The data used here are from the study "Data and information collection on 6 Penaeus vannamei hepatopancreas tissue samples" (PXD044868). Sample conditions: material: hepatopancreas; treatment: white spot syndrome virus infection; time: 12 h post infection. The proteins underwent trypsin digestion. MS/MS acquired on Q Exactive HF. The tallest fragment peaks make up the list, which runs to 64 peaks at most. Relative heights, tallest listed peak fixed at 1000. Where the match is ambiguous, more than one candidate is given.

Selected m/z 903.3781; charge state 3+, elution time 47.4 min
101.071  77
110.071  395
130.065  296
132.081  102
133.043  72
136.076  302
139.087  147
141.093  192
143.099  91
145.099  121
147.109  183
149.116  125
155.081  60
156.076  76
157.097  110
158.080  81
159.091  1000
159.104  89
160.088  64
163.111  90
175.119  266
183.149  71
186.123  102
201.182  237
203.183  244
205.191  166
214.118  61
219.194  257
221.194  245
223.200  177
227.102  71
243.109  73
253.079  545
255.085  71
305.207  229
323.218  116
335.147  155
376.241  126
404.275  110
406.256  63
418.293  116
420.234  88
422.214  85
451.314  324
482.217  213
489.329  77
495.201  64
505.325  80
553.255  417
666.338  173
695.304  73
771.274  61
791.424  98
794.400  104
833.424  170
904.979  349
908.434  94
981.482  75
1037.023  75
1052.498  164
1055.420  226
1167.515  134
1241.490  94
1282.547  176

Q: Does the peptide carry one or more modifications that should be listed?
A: Yes: carbamidomethylation on C22.

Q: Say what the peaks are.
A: 175.119 (y1 +R), 335.147 (y2 +C[+57.0215]), 482.217 (y3 +F), 553.255 (y4 +A), 666.338 (y5 +I), 794.400 (y6 +Q), 908.434 (y7 +N), 1052.498 (y9 +GS), 214.118 (b2 +NV), 422.214 (b4 +AH), 695.304 (b7 +GTD), 1055.420 (b10 +MND), 1241.490 (b11 +W), 186.123 (a2), 101.071 (Imm-Q), 110.071 (Imm-H), 133.043 (Imm-C(cam)), 159.091 (Imm-W)

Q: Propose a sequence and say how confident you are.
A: NVAHGTDMNDWWDNGSNQIAFC[+57.0215]R
Confidence in the match: secure, 98%